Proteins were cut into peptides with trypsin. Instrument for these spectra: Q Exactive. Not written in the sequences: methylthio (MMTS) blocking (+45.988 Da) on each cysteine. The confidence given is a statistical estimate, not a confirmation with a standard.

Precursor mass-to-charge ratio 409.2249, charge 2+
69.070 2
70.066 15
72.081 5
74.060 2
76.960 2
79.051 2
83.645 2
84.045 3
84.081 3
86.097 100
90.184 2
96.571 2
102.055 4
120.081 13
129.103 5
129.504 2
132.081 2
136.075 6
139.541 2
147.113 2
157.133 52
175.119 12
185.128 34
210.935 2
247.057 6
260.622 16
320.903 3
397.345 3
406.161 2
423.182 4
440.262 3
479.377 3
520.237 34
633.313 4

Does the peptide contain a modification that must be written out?
No, nothing to report.

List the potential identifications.
AIIPCVR, probability 90%

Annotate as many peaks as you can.
y1 = 175.12 | y3 = 423.18 | y4 = 520.24 | y4 2+ = 260.62 | b2 = 185.13 | y3-NH3 = 406.16 | a2 = 157.13 | int(PC) = 247.06 | Imm-P = 70.07 | Imm-V = 72.08 | Imm-L/I = 86.10

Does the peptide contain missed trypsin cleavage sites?
None.